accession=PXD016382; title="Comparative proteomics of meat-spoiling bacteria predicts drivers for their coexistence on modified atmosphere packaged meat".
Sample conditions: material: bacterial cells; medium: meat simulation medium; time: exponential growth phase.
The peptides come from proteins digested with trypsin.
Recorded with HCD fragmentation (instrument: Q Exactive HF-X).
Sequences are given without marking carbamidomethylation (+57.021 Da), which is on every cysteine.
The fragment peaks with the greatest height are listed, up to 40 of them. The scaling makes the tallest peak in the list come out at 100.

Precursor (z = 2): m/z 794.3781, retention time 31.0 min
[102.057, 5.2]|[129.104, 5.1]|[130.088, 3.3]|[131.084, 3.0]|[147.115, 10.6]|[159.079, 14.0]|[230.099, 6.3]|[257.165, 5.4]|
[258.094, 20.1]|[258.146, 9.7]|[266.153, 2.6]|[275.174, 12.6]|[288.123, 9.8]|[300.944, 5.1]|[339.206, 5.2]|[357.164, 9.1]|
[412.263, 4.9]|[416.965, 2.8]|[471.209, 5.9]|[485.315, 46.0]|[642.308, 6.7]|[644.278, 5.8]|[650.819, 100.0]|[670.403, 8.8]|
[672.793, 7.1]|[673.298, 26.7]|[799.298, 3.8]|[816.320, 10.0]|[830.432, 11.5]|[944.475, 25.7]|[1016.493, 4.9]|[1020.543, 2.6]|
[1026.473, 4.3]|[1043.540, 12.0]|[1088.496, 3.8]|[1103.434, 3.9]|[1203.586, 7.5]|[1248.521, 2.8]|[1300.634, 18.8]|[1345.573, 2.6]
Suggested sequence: TGEPCVNCGQPIQK [99%]
Molecular formula: C64H106N20O23S2
Error: +14.8 ppm
Explained intensity: 82%
Bonds covered: 10 of 13
Protein match: Formamidopyrimidine-DNA glycosylase (mutM, A0AAW9K5T7)
Taxon: Carnobacterium maltaromaticum
Precursor neutral mass: 1586.742 Da
Order taken from the database: T1-G2, G9-Q10, P11-I12
Fragment assignments:
- 650.819: y11++
- 485.315: y4
- 944.475: y8
- 258.094: int(PC)
- 1300.634: y11
- 159.079: b2
- 275.174: y2
- 1043.540: y9
- 830.432: y7
- 147.115: y1
- 288.123: b3
- 258.146: y2-NH3
- 357.164: int(PCV)
- 670.403: y6
- 1203.586: y10
- 642.308: y11-NH3++
- 230.099: int(PC-CO)
- 471.209: int(PCVN)
- 644.278: b6
- 257.165: y2-H2O
- 102.057: E immonium
- 339.206: int(QPI)
- 129.104: y1-H2O
- 1103.434: b10
- 130.088: y1-NH3
- 131.084: a2